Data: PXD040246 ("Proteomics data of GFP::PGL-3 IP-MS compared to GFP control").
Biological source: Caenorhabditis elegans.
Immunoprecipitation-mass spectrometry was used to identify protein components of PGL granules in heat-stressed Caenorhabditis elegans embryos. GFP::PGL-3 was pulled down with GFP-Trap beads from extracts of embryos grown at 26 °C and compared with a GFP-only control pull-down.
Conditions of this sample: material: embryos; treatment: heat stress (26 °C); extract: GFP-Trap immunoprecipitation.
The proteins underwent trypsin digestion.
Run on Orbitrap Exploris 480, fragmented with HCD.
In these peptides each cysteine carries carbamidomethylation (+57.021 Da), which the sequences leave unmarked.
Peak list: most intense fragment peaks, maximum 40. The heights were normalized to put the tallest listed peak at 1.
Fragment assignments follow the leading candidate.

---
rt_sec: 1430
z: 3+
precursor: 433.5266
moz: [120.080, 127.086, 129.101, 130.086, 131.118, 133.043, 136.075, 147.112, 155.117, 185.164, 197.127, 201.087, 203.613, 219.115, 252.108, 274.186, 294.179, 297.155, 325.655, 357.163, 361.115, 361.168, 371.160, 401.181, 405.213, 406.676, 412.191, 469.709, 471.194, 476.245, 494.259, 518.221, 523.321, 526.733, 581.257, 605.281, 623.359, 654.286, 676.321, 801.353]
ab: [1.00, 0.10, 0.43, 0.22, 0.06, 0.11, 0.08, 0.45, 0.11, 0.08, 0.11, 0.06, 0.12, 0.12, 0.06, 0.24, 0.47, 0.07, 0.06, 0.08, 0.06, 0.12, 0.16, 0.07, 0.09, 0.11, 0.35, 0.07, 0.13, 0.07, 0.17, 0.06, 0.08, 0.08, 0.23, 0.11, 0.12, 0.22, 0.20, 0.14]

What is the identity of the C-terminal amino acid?
The residue is lysine (K).

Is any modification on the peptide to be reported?
Yep: oxidation on M1.

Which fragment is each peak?
ion	m/z
y1 +K	147.112
y2 +F	294.179
y4 +AE	494.259
y5 +C	654.286
y6 +F	801.353
y6 2+	401.181
y7 2+ +H	469.709
y8 2+ +N	526.733
y1-H2O	129.101
y1-NH3	130.086
y3-H2O	405.213
y4-H2O	476.245
y8-NH3 2+	518.221
b3-CH4SO	297.155
a2	219.115
precursor-CH4SO 3+	412.191
int. AE	201.087
int. NH	252.108
int. CAE	361.115
Imm-F	120.080
Imm-C(cam)	133.043

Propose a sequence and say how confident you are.
M(ox)VNHFCAEFK
Posterior probability: 99%

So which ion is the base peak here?
m/z 120.080 corresponds to Imm-F, i.e. the immonium ion of phenylalanine.

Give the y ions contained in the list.
y1, y2, y4, y5, y6, y7 and y8.